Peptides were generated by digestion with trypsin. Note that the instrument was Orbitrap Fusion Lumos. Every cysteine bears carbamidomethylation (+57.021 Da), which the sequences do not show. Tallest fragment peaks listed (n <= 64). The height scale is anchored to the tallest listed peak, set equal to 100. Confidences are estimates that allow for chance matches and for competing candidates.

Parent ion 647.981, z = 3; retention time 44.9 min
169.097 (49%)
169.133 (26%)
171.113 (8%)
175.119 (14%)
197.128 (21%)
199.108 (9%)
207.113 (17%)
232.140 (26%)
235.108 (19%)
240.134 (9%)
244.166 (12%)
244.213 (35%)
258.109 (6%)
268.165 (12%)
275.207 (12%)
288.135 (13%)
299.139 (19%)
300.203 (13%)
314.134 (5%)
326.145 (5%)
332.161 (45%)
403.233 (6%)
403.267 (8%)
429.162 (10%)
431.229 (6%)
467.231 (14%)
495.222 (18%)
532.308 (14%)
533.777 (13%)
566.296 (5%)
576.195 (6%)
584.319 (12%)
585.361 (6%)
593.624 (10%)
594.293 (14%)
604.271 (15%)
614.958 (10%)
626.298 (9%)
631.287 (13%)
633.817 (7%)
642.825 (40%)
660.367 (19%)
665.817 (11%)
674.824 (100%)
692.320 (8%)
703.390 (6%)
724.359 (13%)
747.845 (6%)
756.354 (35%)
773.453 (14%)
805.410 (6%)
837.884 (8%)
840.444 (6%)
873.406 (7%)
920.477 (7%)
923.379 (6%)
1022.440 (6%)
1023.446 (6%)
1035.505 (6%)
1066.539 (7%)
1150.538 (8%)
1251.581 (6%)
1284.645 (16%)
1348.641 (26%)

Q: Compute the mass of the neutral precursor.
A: By the relation M = (m/z − 1.00728) × 3, M is 1940.921 Da.

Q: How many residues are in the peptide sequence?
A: It has 16 residues.

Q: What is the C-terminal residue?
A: It is lysine (K).

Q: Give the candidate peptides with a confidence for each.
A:
#1 VPAYYPTDDM[Oxidation]IQEQKK 0.99

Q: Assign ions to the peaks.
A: y11²⁺ at 674.824; internal PA at 169.097; internal PAY at 332.161; y11-CH4SO²⁺ at 642.825; y12²⁺ at 756.354; y11 at 1348.641; a2 at 169.133; b2 at 197.128; internal AY at 235.108; y5 at 660.367; internal PAYY at 495.222; internal AY-CO at 207.113; y11-CH4SO at 1284.645; y4 at 532.308; y6 at 773.453; b5 at 594.293; y12-CH4SO²⁺ at 724.359; y2 at 275.207; b3 at 268.165; y11-H2O²⁺ at 665.817; internal PTDD at 429.162; y15³⁺ at 614.958; y10²⁺ at 626.298; internal PT at 199.108; y9 at 1150.538; y13²⁺ at 837.884; internal PT-CO at 171.113; y3 at 403.267; y14²⁺ at 873.406; y7 at 920.477; y12-NH3²⁺ at 747.845; b9 isotope at 1023.446; y10 at 1251.581; b9 at 1022.440; internal QE at 258.109; a4 at 403.233; internal PTDDM[Oxidation] at 576.195; y8 at 1035.505; b4 at 431.229; internal PTD at 314.134; a5 at 566.296